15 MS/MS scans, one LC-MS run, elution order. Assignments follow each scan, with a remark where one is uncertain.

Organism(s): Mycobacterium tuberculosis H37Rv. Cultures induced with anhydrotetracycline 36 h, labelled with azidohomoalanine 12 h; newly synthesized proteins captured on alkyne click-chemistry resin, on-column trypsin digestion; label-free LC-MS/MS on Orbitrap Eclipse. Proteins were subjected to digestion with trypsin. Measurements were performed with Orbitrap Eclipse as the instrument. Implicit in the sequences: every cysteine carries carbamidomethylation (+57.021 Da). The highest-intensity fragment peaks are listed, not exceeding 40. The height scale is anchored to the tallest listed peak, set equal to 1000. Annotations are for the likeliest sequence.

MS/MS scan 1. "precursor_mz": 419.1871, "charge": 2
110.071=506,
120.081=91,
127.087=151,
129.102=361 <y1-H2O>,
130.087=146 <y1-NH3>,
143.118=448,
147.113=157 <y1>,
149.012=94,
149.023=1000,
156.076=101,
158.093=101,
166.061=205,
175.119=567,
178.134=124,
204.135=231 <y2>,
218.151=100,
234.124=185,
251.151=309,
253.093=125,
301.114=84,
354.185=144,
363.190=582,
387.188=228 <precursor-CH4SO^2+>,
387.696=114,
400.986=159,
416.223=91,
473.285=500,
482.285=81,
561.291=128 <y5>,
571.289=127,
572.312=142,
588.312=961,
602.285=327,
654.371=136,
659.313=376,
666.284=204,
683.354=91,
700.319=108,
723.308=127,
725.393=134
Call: M(ox)EDELGK
Confidence: 90%
Calculated mass: 836.3586 Da
Explained intensity: 13%
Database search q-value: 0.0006

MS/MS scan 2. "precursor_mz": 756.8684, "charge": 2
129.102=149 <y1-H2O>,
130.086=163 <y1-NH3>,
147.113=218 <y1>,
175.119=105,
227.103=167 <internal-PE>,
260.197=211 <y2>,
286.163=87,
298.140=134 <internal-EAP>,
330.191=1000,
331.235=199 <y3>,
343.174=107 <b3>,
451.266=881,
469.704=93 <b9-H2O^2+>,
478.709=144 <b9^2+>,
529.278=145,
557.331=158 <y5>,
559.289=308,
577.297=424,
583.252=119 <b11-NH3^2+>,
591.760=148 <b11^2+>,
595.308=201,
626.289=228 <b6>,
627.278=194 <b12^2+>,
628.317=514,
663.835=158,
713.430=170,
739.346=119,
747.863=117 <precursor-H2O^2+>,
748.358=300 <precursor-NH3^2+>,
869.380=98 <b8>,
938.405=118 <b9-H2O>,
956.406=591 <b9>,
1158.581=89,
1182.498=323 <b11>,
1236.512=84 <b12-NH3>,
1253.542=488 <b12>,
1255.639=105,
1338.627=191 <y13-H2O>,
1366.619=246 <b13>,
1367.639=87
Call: RGEAPDENSPEAIK
Confidence: 99%
Calculated mass: 1511.7216 Da
Explained intensity: 53%
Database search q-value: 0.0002

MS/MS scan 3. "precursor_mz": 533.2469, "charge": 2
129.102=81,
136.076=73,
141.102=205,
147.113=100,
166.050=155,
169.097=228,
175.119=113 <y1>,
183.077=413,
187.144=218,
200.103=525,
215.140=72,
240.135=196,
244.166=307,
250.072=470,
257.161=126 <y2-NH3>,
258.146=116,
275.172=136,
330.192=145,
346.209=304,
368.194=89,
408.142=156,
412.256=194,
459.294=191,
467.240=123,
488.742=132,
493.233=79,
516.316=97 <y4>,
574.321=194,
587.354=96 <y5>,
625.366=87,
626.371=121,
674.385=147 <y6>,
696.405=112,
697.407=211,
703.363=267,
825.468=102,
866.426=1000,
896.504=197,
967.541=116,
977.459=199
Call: EDM(ox)SAELVR
Confidence: 90%
Calculated mass: 1064.4808 Da
Explained intensity: 7%
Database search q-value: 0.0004
Further peaks fit a co-eluting peptide: AQYEDIAQK (2+), giving y1 147.113, b2 200.103, y2 275.172, y3 346.209, y4 459.294, y5 574.321, y6 703.363, y7 866.426

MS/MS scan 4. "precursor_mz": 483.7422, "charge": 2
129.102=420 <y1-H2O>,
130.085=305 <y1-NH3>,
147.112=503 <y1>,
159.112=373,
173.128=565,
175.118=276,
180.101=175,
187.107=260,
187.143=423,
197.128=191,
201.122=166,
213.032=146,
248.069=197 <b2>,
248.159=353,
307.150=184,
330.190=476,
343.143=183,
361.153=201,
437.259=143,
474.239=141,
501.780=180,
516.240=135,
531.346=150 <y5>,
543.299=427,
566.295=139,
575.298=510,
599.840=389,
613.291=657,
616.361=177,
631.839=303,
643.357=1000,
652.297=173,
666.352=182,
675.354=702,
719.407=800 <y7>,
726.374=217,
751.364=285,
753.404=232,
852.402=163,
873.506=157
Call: SCGMTAIVK
Confidence: 90%
Calculated mass: 965.4674 Da
Explained intensity: 19%
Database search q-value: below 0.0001

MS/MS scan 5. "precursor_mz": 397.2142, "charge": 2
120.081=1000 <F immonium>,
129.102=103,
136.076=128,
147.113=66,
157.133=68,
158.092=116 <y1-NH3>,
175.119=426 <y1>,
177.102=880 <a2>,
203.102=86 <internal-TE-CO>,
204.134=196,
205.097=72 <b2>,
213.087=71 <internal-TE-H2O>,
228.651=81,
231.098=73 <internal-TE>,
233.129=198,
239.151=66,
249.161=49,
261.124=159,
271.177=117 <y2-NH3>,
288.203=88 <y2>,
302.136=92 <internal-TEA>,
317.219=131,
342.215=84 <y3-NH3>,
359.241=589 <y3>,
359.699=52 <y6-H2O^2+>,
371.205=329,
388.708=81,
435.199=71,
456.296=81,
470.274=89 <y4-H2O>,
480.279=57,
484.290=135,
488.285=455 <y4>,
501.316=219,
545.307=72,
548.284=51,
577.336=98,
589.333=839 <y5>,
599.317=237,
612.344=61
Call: GFTEALR
Confidence: 99%
Calculated mass: 792.4130 Da
Explained intensity: 65%
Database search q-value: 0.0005

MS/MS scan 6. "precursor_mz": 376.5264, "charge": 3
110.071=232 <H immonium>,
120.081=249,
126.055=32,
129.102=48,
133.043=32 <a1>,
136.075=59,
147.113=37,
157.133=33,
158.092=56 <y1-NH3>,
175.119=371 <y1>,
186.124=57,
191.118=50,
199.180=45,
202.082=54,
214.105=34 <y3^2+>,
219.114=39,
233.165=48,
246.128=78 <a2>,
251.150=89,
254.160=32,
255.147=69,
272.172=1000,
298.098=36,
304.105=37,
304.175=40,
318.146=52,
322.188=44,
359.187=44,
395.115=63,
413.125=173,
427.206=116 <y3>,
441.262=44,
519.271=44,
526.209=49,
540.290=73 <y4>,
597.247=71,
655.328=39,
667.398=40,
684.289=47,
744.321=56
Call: CLSNLIHDR
Confidence: 90%
Calculated mass: 1126.5553 Da
Explained intensity: 26%
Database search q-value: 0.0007

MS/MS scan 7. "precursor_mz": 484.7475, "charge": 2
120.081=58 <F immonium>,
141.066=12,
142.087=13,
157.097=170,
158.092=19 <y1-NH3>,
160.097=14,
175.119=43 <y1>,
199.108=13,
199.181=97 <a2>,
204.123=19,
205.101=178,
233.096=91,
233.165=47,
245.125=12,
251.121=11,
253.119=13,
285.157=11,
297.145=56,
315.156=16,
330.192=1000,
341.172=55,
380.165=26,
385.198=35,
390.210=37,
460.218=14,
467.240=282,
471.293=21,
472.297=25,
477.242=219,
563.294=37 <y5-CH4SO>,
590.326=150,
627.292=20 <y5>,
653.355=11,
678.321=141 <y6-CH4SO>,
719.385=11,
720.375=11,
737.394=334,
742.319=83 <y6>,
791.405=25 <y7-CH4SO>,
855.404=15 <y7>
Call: LIDSM(ox)FAR
Confidence: 90%
Calculated mass: 967.4797 Da
Explained intensity: 16%
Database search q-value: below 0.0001

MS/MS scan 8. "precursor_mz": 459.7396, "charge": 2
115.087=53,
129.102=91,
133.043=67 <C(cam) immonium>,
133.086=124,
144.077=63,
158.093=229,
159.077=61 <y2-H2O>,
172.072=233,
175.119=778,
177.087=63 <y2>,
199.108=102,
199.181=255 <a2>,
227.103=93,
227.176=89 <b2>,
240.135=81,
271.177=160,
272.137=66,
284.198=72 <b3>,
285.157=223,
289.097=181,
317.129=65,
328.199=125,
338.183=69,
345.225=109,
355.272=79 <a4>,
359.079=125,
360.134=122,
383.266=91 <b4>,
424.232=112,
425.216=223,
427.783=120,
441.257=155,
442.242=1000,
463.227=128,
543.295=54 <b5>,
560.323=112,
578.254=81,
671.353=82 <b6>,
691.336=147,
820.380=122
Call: LLGVCQAAS
Confidence: 90%
Calculated mass: 917.4641 Da
Explained intensity: 15%
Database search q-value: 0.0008

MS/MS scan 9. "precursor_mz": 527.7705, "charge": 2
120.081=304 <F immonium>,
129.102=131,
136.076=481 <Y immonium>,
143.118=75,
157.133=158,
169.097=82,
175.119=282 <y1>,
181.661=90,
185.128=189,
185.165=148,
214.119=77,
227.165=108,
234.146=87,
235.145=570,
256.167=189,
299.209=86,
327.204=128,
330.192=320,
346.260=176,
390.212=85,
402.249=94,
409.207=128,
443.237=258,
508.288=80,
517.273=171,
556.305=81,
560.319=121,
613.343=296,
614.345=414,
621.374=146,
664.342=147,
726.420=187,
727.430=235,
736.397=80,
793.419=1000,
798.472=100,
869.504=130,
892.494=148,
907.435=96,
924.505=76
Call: QAADLAYFR
Confidence: 60%
Close rivals: something else (40%)
Further peaks fit a co-eluting peptide: LAAAIGLPGNR (2+), giving b2 185.128, b3 256.167, b4 327.204, y4 443.237, y6 613.343

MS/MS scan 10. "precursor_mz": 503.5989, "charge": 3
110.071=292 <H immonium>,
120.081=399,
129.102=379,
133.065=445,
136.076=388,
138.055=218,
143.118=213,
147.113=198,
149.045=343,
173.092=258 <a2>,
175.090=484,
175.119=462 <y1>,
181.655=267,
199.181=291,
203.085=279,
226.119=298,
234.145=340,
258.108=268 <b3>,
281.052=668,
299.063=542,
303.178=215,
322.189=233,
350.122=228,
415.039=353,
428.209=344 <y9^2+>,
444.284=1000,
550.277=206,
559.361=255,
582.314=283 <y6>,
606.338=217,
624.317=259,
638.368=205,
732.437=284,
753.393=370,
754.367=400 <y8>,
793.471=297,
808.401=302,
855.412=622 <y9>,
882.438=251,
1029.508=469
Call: AEGLLAVTGDGAHAAR
Confidence: 90%
Calculated mass: 1507.7743 Da
Explained intensity: 21%
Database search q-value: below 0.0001
Further peaks fit a co-eluting peptide: MAM(ox)MFEDGHPLSK (3+), giving y1 147.113, b2 203.085, y2 234.145, b3 350.122, y4 444.284, y6 638.368, y7 753.393, y8 882.438, y9 1029.508

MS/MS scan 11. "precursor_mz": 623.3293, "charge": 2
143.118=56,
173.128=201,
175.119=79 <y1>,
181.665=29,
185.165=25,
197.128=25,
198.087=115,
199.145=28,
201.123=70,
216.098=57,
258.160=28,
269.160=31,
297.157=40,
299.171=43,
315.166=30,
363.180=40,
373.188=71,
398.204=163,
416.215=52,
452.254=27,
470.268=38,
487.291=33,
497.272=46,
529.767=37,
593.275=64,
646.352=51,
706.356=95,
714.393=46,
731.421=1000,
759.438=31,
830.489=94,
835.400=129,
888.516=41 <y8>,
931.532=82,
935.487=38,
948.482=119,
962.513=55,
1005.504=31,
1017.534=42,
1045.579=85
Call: MPESELISLAR
Confidence: 60%
Close rivals: something else (40%)
Further peaks fit a co-eluting peptide: SLNTVPFQIAR (2+), giving b2 201.123, b3 315.166, b4 416.215, y6 731.421, y7 830.489, y8 931.532, y9 1045.579

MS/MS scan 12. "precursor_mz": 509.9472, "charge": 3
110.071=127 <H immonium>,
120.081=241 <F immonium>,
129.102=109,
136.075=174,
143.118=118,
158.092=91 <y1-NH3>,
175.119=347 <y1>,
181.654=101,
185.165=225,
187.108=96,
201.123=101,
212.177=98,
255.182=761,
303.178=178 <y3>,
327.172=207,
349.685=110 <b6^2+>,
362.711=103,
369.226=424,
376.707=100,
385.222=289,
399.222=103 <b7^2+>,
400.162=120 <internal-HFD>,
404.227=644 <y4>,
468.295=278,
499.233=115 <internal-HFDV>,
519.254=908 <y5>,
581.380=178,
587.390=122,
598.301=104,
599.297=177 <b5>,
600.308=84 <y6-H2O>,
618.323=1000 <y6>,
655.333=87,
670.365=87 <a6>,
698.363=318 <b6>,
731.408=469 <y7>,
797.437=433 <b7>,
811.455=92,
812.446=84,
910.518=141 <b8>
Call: AKHFDVVIVDTAGR
Confidence: 99%
Calculated mass: 1526.8205 Da
Explained intensity: 60%
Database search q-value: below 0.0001

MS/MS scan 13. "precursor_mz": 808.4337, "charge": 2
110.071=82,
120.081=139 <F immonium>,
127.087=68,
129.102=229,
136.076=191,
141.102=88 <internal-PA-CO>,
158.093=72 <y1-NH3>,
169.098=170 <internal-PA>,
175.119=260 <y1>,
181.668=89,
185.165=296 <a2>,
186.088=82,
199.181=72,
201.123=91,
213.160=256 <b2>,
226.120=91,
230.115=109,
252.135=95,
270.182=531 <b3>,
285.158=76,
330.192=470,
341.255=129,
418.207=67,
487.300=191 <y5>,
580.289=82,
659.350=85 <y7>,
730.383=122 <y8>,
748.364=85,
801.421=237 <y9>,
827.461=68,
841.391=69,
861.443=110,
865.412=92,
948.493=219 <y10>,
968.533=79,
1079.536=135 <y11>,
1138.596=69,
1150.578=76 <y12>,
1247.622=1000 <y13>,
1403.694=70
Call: VIGVPAMFAAGDVAAAR
Confidence: 99%
Calculated mass: 1614.8552 Da
Explained intensity: 59%
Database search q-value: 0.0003

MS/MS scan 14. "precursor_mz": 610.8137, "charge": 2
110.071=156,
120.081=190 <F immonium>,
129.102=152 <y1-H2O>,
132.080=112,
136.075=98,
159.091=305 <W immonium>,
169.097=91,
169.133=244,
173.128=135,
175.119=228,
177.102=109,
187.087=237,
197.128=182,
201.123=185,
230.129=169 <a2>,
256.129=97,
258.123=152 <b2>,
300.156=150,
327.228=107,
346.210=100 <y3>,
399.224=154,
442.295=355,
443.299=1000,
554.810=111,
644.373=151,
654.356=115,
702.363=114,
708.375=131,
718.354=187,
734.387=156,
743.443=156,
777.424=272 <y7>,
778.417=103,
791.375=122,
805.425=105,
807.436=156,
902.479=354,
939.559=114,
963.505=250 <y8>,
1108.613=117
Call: AWWGNFLAQK
Confidence: 90%
Calculated mass: 1219.6138 Da
Explained intensity: 21%
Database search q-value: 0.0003

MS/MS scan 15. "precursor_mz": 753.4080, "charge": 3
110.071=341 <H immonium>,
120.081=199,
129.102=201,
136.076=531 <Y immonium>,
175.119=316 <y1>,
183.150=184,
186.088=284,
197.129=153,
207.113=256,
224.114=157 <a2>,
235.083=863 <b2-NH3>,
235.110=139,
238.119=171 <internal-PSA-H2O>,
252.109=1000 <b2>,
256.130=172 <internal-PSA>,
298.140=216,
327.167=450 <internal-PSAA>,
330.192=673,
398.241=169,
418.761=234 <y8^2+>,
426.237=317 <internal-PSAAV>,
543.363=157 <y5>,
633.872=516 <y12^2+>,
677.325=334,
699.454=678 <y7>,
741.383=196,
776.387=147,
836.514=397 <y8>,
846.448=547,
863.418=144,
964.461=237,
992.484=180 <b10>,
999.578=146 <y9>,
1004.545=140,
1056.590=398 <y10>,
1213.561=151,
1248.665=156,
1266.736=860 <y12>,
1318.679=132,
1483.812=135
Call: NHPSAAVVTDPLGYHGVLAALR
Confidence: 90%
Calculated mass: 2257.1967 Da
Explained intensity: 62%
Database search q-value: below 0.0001